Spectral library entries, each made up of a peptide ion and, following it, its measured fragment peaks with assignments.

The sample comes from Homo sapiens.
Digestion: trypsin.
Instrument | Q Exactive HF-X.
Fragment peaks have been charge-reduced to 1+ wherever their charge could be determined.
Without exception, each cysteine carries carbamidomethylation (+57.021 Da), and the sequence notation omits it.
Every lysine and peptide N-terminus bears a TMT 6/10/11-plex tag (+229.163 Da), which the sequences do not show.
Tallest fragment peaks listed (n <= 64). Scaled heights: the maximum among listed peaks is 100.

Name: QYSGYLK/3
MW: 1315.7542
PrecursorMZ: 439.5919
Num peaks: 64
101.0711 6 imm(Q)
102.0552 3
107.0493 7
110.0715 3
119.0494 5
120.0811 3
132.0811 11
136.0761 100 imm(Y)
145.0610 3
146.0603 10
147.0443 4
157.1259 3
158.0928 2
159.0921 96
170.0604 14
173.0561 11
175.1194 6
187.0871 5
188.0710 2
191.0819 3
193.0976 2
215.2086 3
216.0661 3
230.1708 25 cleaved tag
233.0927 8
240.0984 3
248.1815 2
250.1194 39
261.0876 3
265.1190 10
270.1244 6
272.1727 5
276.0983 4
278.1143 11
293.1138 9
299.1399 5
305.1614 3
327.1349 2
330.2346 4 a1
337.1189 9
358.2295 16 b1
376.2766 61 y1
379.1294 4
381.1569 4
393.2254 2
407.1248 3
421.1725 2
423.1674 2
433.2983 92
450.2469 15
484.2727 2
489.3609 18 y2
493.2984 2 a2
521.2935 6 b2
573.2924 1
590.3155 2 b3-H2O
602.3514 8
608.3259 8 b3
619.3778 10
636.3275 7
647.3361 3 b4-H2O
665.3472 13 b4
730.4112 2
800.4164 3
Conf.: 99%